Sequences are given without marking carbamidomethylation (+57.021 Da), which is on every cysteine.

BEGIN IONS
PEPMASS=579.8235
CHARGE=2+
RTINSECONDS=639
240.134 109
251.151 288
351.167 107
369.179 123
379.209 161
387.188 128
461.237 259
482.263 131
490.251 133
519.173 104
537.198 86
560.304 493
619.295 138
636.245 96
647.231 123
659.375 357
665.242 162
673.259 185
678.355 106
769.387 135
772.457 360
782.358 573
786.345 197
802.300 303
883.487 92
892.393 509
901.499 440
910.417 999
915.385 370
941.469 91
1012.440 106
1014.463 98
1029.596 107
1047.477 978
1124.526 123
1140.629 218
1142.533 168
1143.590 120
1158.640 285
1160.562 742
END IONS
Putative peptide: EKELVVANEK [0.99]
Chemical formula: C50H87N13O18 | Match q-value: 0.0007 | Neutral mass: 1157.632 Da
Peak identities:
| m/z | ion |
|---|---|
| 461.237 | y4 |
| 560.304 | y5 |
| 659.375 | y6 |
| 772.457 | y7 |
| 901.499 | y8 |
| 1029.596 | y9 |
| 387.188 | b3 |
| 883.487 | b8 |
| 240.134 | b2-H2O |
| 369.179 | b3-H2O |
| 482.263 | b4-H2O |
| 1158.640 | precursor |
Another precursor seems to contribute: LHQYEDEVK (2+, m/z 580.79): b2 251.151, b3 379.209, y4 490.251, y5 619.295, y6 782.358, b6 786.345, y7 910.417, b7 915.385, y8 1047.477

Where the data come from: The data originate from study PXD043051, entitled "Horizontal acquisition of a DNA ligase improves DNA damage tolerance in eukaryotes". The analysed material came from Adineta vaga. Sample details: material: whole animal soluble protein extract. The protease used was trypsin. Mass spectrometer used: timsTOF Pro.